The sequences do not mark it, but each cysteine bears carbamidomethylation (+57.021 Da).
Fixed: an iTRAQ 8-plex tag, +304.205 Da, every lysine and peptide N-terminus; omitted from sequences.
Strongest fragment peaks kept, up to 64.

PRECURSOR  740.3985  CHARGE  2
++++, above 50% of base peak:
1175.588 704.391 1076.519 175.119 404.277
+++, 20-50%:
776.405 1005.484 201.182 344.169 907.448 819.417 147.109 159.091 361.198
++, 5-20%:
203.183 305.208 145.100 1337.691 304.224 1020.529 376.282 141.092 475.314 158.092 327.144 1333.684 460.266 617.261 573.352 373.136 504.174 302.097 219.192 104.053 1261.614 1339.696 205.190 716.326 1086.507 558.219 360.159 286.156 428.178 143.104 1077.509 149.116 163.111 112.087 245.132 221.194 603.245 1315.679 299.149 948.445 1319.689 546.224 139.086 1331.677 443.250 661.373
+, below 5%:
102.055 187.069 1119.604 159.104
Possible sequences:
1) VAGEDMLVWR | 0.99
PTMs: only the fixed ones
Bond coverage: 9 of 9
Neutral mass: 1478.782 Da
Stretches of unproven order: none
Fragment matches: 175.119 = y1, 361.198 = y2, 460.266 = y3, 573.352 = y4, 704.391 = y5, 819.417 = y6, 948.445 = y7, 1005.484 = y8, 1076.519 = y9, 404.277 = b1, 475.314 = b2, 661.373 = b4, 776.405 = b5, 907.448 = b6, 1020.529 = b7, 1119.604 = b8, 158.092 = y1-NH3, 344.169 = y2-NH3, 376.282 = a1, 187.069 = int(GE), 245.132 = int(ML), 286.156 = int(VW), 302.097 = int(GED), 360.159 = int(DML), 373.136 = int(AGED), 102.055 = Imm-E, 104.053 = Imm-M, 112.087 = Imm-R-NH3, 159.091 = Imm-W

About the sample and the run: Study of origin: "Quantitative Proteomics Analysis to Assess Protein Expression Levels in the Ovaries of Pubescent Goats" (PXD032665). The sample is from Capra hircus. The sample: strain: Anhui white goat; material: ovary; itraq mix: prepubertal and pubertal ovaries. The sample was digested using trypsin. Note that the instrument was Q Exactive HF.